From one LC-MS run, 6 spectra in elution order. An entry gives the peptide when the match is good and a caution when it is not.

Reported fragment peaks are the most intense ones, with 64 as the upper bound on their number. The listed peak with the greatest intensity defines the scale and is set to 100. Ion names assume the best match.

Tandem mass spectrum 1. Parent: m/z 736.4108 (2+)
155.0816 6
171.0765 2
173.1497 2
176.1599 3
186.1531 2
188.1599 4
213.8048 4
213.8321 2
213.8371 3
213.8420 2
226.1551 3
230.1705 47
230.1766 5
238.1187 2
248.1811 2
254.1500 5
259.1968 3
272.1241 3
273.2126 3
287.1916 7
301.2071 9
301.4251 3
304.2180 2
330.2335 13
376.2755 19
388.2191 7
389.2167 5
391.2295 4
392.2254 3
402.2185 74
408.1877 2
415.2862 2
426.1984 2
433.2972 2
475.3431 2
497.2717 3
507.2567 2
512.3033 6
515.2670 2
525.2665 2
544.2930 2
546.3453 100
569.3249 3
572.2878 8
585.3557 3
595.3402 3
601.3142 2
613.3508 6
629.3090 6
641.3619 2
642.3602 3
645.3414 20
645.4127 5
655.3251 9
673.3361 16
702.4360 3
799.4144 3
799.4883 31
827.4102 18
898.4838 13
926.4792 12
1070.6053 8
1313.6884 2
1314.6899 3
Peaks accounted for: 376.2755: y1+ +K[TMT6plex] | 433.2972: y2+ +G | 546.3453: y3+ +P[Oxidation] | 645.4127: y4+ +V | 702.4360: y5+ +G | 799.4883: y6+ +P | 1070.6053: y9+ +P[Oxidation]GT | 287.1916: b1+ +[TMT6plex]-G | 402.2185: b2+ +D | 515.2670: b3+ +P[Oxidation] | 572.2878: b4+ +G | 673.3361: b5+ +T | 827.4102: b7+ +PG | 926.4792: b8+ +V | 415.2862: y2-H2O+ | 655.3251: b5-H2O+ | 259.1968: a1+ | 544.2930: a4+ | 645.3414: a5+ | 799.4144: a7+ | 898.4838: a8+ | 155.0816: internal-PG | 171.0765: internal-P[Oxidation]G | 254.1500: internal-PGV | 272.1241: internal-P[Oxidation]GT | 426.1984: internal-P[Oxidation]GTPG | 525.2665: internal-P[Oxidation]GTPGV | 230.1705: whole tag
Peptide candidates:
1. [TMT6plex]-GDP[Oxidation]GTPGVP[Oxidation]GK[TMT6plex], probability 0.90
Organism: Mus musculus; Order not fixed by the main ion series: none

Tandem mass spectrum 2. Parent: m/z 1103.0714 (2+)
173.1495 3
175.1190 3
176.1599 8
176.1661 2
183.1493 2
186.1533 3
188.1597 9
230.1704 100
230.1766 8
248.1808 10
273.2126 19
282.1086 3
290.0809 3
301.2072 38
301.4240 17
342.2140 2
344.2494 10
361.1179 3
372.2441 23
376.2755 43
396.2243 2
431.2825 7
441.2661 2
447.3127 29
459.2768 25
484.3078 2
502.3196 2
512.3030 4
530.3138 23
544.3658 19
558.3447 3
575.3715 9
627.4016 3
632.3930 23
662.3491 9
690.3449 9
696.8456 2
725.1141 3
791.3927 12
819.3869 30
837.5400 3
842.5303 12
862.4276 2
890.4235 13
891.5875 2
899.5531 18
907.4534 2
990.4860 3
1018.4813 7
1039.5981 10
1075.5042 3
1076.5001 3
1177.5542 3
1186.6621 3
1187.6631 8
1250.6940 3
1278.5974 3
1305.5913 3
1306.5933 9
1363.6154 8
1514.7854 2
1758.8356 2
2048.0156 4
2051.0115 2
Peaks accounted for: 376.2755: y1+ +K[TMT6plex] | 447.3127: y2+ +A | 575.3715: y3+ +Q | 632.3930: y4+ +G | 842.5303: y6+ +PL | 899.5531: y7+ +G | 1186.6621: y10+ +GTE | 301.2072: b1+ +[TMT6plex]-A | 372.2441: b2+ +A | 459.2768: b3+ +S | 530.3138: b4+ +A | 690.3449: b5+ +C[Carbamidomethyl] | 819.3869: b6+ +E | 890.4235: b7+ +A | 1018.4813: b8+ +Q | 1075.5042: b9+ +G | 1305.5913: b11+ +TE | 558.3447: y3-NH3+ | 441.2661: b3-H2O+ | 512.3030: b4-H2O+ | 273.2126: a1+ | 344.2494: a2+ | 431.2825: a3+ | 502.3196: a4+ | 662.3491: a5+ | 791.3927: a6+ | 862.4276: a7+ | 990.4860: a8+ | 290.0809: internal-C[Carbamidomethyl]E | 361.1179: internal-AC[Carbamidomethyl]E | 396.2243: internal-PLGQ | 230.1704: whole tag | 1076.5001: b9+ iso1 | 1187.6631: y10+ iso1 | 1306.5933: b11+ iso1
Peptide candidates:
1. [TMT6plex]-AASAC[Carbamidomethyl]EAQGTEGPLGQAK[TMT6plex] picked at isotope +1, probability 0.85
Organism: Mus musculus; Order not fixed by the main ion series: T10-E11, P13-L14

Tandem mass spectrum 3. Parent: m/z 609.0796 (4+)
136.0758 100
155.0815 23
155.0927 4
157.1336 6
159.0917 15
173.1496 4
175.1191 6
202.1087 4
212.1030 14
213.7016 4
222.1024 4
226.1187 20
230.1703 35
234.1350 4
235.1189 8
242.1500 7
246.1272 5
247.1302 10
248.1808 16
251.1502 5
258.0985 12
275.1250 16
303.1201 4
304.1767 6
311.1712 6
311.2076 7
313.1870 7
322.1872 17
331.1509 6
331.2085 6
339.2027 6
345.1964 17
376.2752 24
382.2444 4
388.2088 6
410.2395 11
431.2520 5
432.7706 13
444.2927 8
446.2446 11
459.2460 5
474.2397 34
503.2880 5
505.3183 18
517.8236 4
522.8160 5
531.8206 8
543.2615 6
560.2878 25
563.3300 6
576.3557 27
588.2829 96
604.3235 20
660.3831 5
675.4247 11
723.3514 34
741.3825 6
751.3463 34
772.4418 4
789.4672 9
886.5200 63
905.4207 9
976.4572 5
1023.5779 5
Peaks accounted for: 376.2752: y1+ +K[TMT6plex] | 505.3183: y2+ +E | 576.3557: y3+ +A | 675.4247: y4+ +V | 789.4672: y5+ +N | 886.5200: y6+ +P | 1023.5779: y7+ +H | 345.1964: b1+ +[TMT6plex]-D | 474.2397: b2+ +Q[Deamidated] | 588.2829: b3+ +N | 751.3463: b4+ +Y | 905.4207: b6+ +PG | 976.4572: b7+ +A | 772.4418: y5-NH3+ | 503.2880: y7-H2O++ | 446.2446: a2+ | 560.2878: a3+ | 723.3514: a4+ | 155.0815: internal-PG | 212.1030: internal-PN | 226.1187: internal-PGA | 235.1189: internal-HP | 242.1500: internal-GAI | 247.1302: internal-HH-CO | 251.1502: internal-IH | 275.1250: internal-HH | 311.1712: internal-PNV | 313.1870: internal-GAIA | 322.1872: internal-AIH | 339.2027: internal-PGAI | 388.2088: internal-IHH | 410.2395: internal-PGAIA | 459.2460: internal-AIHH | 136.0758: Imm-Y | 230.1703: whole tag
Peptide candidates:
1. [TMT6plex]-DQ[Deamidated]NYPGAIAIHHPNVAEK[TMT6plex], probability 0.90
2. [TMT6plex]-DQN[Deamidated]YPGAIAIHHPNVAEK[TMT6plex], probability 0.05
The doubt is over which residue is modified.
Organism: Achromobacter lyticus; Order not fixed by the main ion series: P5-G6, I8-H11

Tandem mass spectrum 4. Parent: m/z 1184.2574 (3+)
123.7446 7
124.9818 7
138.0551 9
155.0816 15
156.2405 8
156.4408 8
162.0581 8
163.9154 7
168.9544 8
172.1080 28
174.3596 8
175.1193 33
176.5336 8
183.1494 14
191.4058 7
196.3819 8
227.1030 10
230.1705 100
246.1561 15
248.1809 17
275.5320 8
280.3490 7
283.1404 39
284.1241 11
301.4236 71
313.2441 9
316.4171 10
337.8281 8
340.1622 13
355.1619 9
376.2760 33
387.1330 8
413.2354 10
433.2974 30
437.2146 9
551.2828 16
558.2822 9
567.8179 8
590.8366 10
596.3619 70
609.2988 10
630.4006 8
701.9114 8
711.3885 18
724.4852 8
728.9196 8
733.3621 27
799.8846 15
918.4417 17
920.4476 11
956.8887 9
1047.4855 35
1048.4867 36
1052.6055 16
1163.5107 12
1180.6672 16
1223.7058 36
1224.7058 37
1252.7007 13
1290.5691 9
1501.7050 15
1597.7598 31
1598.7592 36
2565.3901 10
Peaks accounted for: 175.1193: y1+ +R | 246.1561: y2+ +A | 733.3621: y7+ | 918.4417: y9+ +GQ | 1047.4855: y10+ +E | 1290.5691: y12+ +QD | 1597.7598: y15+ +PPI | 230.1705: whole tag | 1048.4867: y10+ iso1 | 1598.7592: y15+ iso1
Peptide candidates:
1. [TMT6plex]-RMAEIAAAGQAP[Oxidation]GQGPEAPPIQDEGQGPGFEAR picked at isotope +2, probability 0.45
2. [TMT6plex]-RM[Oxidation]AEIAAAGQAPGQGPEAPPIQDEGQGPGFEAR picked at isotope +2, probability 0.10
The doubt is over which residue is modified.

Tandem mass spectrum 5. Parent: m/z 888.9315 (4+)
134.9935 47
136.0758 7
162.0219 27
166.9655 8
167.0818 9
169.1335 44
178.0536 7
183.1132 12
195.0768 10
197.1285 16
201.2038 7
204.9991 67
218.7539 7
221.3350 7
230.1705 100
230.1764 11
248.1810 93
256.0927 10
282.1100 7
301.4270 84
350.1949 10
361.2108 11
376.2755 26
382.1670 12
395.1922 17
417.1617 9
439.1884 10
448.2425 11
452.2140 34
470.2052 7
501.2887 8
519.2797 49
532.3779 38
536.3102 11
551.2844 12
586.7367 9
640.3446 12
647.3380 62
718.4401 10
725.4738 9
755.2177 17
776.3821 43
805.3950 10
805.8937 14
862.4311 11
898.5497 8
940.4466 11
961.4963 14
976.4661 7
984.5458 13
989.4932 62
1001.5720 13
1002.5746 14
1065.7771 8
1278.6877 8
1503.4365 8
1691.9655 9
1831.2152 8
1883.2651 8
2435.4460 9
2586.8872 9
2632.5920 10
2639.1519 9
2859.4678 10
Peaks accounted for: 376.2755: y1+ +K[TMT6plex] | 532.3779: y2+ +R | 718.4401: y4+ +AD | 1001.5720: y6+ +PW | 501.2887: y6++ | 1278.6877: y8+ +YN | 805.3950: y11++ +SED | 361.2108: b1+ +[TMT6plex]-M | 448.2425: b2+ +S | 519.2797: b3+ +A | 647.3380: b4+ +Q | 776.3821: b5+ +E | 989.4932: b7+ +NV | 984.5458: y6-NH3+ | 961.4963: a7+ | 470.2052: internal-PWAD | 136.0758: Imm-Y | 230.1705: whole tag | 805.8937: y11++ iso1 | 1002.5746: y6+ iso1
Peptide candidates:
1. [TMT6plex]-MSAQENVPVM[Oxidation]NGVAGPDSEDYNPWADRK[TMT6plex] picked at isotope +1, probability 0.45
2. [TMT6plex]-MSAQENVP[Oxidation]VMNGVAGPDSEDYNPWADRK[TMT6plex] picked at isotope +1, probability 0.15
3. [TMT6plex]-MSAQENVPVMNGVAGP[Oxidation]DSEDYNPWADRK[TMT6plex] picked at isotope +1, probability 0.15
4. [TMT6plex]-MSAQENVPVM[Oxidation]N[Deamidated]GVAGPDSEDYNPWADRK[TMT6plex], probability 0.10
Organism: Mus musculus

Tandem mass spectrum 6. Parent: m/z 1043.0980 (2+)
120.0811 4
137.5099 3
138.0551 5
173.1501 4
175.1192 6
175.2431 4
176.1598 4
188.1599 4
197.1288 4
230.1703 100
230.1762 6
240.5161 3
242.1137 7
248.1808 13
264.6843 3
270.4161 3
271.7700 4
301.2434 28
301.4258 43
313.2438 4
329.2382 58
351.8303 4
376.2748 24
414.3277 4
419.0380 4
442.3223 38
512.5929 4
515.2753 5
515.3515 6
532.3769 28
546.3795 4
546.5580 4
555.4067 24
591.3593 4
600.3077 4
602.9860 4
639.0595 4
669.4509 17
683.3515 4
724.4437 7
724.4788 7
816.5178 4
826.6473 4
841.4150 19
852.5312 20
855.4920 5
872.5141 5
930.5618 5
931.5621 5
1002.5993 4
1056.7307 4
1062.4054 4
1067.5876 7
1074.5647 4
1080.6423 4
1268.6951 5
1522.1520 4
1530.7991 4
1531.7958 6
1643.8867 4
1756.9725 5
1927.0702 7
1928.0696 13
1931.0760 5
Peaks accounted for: 376.2748: y1+ +K[TMT6plex] | 532.3769: y2+ +R | 872.5141: y5+ +PQD | 1530.7991: y11+ | 329.2382: b1+ +[TMT6plex]-V | 442.3223: b2+ +L | 555.4067: b3+ +I | 669.4509: b4+ +N | 816.5178: b5+ +F | 930.5618: b6+ +N | 515.3515: y2-NH3+ | 855.4920: y5-NH3+ | 1080.6423: b8-H2O+ | 301.2434: a1+ | 414.3277: a2+ | 120.0811: Imm-F | 230.1703: whole tag | 931.5621: b6+ iso1 | 1531.7958: y11+ iso1
Peptide candidates:
1. [TMT6plex]-VLINFNAPN[Deamidated]PQDRK[TMT6plex], probability 0.30
2. [TMT6plex]-VLINFN[Deamidated]APNPQDRK[TMT6plex], probability 0.05
The doubt is over which residue is modified.

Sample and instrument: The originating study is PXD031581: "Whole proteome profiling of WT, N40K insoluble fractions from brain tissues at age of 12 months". Species sampled: Mus musculus. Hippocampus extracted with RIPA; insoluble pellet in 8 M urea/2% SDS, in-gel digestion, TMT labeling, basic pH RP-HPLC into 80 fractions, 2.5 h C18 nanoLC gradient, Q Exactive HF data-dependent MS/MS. Conditions of this sample: run type: fraction series; material: hippocampus; time: 12 months of age; extract: RIPA-insoluble fraction (8 M urea, 2% SDS); tmt mix: wild type and N40K transgenic; fraction: 34. The sample was digested using trypsin. How were the spectra acquired? On Q Exactive HF, using HCD.